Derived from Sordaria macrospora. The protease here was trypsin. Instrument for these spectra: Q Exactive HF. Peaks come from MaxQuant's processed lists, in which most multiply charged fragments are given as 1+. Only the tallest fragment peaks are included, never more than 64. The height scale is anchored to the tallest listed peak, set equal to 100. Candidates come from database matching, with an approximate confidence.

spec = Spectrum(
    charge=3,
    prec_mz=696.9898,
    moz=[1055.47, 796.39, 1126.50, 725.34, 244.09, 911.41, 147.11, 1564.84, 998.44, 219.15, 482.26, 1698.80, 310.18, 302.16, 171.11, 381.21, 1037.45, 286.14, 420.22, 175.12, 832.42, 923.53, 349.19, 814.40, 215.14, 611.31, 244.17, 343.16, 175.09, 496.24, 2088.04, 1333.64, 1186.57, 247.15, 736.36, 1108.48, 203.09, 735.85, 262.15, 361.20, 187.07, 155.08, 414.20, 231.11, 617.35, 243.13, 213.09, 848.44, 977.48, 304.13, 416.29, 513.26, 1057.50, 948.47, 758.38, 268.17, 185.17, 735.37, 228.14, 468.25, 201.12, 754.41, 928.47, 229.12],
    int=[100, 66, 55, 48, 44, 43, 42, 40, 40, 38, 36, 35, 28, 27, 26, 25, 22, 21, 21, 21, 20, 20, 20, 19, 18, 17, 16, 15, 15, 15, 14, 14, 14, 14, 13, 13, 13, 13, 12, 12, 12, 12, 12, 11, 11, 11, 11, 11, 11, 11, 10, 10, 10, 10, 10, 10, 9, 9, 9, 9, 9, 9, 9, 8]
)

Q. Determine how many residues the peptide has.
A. The peptide has 20 residues.

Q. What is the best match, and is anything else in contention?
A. GLDQVFTAMAGSDANETAYK (secure, 99%)

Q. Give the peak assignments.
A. 147.11 (y1), 171.11 (b2), 175.09 (internal AM-28), 187.07 (internal DA), 201.12 (internal LD-28), 203.09 (internal AM), 219.15 (internal VF-28), 228.14 (internal QV), 229.12 (internal LD), 244.09 (internal DQ), 247.15 (internal VF), 286.14 (b3), 304.13 (internal TAM), 310.18 (y2), 343.16 (internal DQV), 381.21 (y3), 414.20 (b4), 482.26 (y4), 496.24 (b5-17), 513.26 (b5), 611.31 (y5), 725.34 (y6), 796.39 (y7), 814.40 (b8-18), 832.42 (b8), 911.41 (y8), 998.44 (y9), 1037.45 (y10-18), 1055.47 (y10), 1126.50 (y11)

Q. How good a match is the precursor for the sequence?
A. Computed m/z 696.9896, giving +0.3 ppm error.

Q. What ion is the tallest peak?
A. The ion y10 gives the peak at m/z 1055.47; it corresponds to the last 10 residues (GSDANETAYK), charge 1+.